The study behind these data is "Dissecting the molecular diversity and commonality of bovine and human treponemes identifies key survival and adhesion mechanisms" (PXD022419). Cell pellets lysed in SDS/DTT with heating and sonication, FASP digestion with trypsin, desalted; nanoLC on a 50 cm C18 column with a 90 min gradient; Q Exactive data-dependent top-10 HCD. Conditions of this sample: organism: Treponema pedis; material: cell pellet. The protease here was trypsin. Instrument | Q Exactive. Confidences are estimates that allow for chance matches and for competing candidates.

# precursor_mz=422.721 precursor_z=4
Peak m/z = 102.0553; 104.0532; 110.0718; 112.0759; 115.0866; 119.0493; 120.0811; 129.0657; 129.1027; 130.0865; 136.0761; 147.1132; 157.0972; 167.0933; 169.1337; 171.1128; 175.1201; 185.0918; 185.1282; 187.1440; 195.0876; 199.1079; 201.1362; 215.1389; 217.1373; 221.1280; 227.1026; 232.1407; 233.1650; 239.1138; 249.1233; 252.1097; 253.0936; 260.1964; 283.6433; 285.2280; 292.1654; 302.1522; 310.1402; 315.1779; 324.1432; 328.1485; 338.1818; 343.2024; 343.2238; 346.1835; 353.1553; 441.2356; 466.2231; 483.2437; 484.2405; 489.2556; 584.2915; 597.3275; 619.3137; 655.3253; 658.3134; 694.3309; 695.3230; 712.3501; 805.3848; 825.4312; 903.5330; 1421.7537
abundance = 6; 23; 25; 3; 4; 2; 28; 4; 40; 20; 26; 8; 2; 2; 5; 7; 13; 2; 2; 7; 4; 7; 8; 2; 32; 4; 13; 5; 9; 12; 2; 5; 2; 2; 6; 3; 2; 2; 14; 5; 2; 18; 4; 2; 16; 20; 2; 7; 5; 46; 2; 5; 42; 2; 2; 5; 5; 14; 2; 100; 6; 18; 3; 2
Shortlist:
* YKPETLMIGATHNGR (0.98)
PTMs: none
Molecular formula: C73H118N22O22S
Monoisotopic mass: 1686.8512 Da
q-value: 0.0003
Protein: Electron transfer flavoprotein subunit alpha (TPE_1253, S5ZZM0)
Measured neutral mass: 1686.855 Da
What each peak is: y1 (175.12); y2 (232.14); y3 (346.18); y4 (483.24); y5 (584.29); y6 (655.33); y7 (712.35); y8 (825.43); b2 (292.17); b5 (619.31); y5-H2O(2+) (283.64); y7-H2O (694.33); y7-NH3 (695.32); int GA (129.07); int IG (171.11); int TL-CO (187.14); int PE-CO (199.11); int TL (215.14); int PE (227.10); int TH (239.11); int HN (252.11); int MIG (302.15); int PET-H2O (310.14); int PET (328.15); int THN (353.16); int PETL (441.24); E immonium (102.06); M immonium (104.05); H immonium (110.07); Y immonium (136.08)